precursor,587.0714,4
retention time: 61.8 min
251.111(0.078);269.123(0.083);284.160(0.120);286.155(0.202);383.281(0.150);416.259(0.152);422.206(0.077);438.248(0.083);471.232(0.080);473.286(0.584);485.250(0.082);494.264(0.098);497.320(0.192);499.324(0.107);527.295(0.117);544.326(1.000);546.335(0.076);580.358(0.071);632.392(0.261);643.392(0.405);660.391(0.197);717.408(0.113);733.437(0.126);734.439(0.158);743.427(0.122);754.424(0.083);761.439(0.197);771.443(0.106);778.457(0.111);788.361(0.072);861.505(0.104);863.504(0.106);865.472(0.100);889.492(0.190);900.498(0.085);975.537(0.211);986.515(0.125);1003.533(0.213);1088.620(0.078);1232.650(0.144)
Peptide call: LLRNYTQNIDTLEQVAGIQR, probability 99%
Mods: none; Mass error: +2.8 ppm; Matched intensity: 71%; Backbone bonds with an ion: 12 of 19; Protein: NAD-dependent protein deacetylase sirtuin-1 (SIRT1, Q96EB6); Position in protein: 339-358
Annotation: [(416.259, "y3"), (473.286, "y4"), (544.326, "y5"), (643.392, "y6"), (771.443, "y7"), (900.498, "y8"), (383.281, "b3"), (497.320, "b4"), (660.391, "b5"), (761.439, "b6"), (889.492, "b7"), (1003.533, "b8"), (286.155, "y2-NH3"), (527.295, "y5-NH3"), (754.424, "y7-NH3"), (743.427, "b6-H2O"), (986.515, "b8-NH3"), (632.392, "a5"), (733.437, "a6"), (975.537, "a8")]

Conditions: This one is from Homo sapiens. The study examines how the deacetylase Sirt1 binds and deacetylates the tumor suppressor p53, using recombinant proteins expressed in E. coli. Acetylated and non-acetylated p53 variants (monomeric, dimeric, tetrameric) were incubated with Sirt1 and analysed by native MS, time-resolved deacetylation LC-MS and DSBU cross-linking MS. Sample conditions: material: recombinant Sirt1; treatment: DSBU cross-linking; extract: AspN and trypsin digest. Protein cleavage by trypsin.